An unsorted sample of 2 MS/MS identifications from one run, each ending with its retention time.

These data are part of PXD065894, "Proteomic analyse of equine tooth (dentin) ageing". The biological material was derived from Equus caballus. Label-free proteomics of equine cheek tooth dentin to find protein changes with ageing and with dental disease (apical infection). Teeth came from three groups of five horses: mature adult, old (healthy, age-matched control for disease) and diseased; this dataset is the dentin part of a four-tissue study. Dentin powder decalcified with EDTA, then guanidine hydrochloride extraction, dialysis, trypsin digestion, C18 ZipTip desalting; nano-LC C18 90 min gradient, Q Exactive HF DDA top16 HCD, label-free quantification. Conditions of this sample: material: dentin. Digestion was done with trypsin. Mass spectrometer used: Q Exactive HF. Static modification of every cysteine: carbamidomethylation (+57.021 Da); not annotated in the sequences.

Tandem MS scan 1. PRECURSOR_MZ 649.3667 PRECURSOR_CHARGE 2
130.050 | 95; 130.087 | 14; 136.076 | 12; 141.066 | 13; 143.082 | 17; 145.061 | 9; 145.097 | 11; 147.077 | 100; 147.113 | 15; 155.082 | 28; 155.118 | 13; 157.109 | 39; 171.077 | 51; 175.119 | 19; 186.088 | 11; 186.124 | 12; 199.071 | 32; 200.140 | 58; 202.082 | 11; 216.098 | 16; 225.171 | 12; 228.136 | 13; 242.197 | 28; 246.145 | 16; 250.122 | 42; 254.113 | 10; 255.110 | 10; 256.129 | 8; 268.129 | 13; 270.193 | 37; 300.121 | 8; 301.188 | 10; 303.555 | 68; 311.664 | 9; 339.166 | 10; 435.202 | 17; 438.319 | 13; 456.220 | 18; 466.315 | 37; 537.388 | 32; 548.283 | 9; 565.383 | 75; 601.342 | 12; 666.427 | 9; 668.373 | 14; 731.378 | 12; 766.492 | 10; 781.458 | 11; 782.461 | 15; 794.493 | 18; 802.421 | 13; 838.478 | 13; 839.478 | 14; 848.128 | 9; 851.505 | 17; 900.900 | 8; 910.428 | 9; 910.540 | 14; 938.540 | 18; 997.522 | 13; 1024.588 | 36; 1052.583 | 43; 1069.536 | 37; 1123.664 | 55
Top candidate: RIPVVTQGSNVQ
P(correct): 0.99
Runners-up: none close
Peak identities: 147.077 y(1), 246.145 y(2), 270.193 b(2), 466.315 b(4), 565.383 b(5), 666.427 b(6), 794.493 b(7), 851.505 b(8), 938.540 b(9), 1052.583 b(10), 130.050 y(1)-NH3, 228.136 y(2)-H2O, 242.197 a(2), 438.319 a(4), 537.388 a(5), 766.492 a(7), 1024.588 a(10)
Recorded at 35.2 min

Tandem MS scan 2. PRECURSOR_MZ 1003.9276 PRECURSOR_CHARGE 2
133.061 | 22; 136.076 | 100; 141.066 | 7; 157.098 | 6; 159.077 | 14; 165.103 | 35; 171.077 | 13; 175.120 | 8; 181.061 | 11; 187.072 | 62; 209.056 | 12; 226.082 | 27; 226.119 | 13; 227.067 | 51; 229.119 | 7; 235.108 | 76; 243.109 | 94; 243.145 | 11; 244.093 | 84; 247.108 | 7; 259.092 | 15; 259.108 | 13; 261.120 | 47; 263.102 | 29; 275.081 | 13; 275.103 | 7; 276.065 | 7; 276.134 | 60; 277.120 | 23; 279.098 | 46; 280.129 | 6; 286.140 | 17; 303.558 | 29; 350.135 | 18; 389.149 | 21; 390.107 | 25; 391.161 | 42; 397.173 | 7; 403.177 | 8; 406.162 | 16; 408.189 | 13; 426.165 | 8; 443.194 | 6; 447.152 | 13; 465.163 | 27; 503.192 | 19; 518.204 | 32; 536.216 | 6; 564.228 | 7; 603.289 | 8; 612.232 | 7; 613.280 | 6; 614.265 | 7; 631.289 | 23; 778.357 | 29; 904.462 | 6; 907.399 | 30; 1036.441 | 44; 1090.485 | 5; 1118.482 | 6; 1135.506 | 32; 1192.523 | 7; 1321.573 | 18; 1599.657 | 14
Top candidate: KNCDLFEEVGEYDFQN
P(correct): 0.99
Runners-up: none close
Peak identities: 133.061 y(1), 261.120 y(2), 408.189 y(3), 243.145 b(2), 403.177 b(3), 518.204 b(4), 631.289 b(5), 778.357 b(6), 907.399 b(7), 1036.441 b(8), 1135.506 b(9), 1192.523 b(10), 1321.573 b(11), 1599.657 b(13), 243.109 y(2)-H2O, 244.093 y(2)-NH3, 391.161 y(3)-NH3, 226.119 b(2)-NH3, 613.280 b(5)-H2O, 614.265 b(5)-NH3, 1118.482 b(9)-NH3, 603.289 a(5), 286.140 internal-EVG, 350.135 internal-GEY, 389.149 internal-CDL, 390.107 internal-NCD, 406.162 internal-FEE, 426.165 internal-YDF, 465.163 internal-GEYD, 503.192 internal-NCDL, 536.216 internal-CDLF, 136.076 imm Y
Recorded at 64.0 min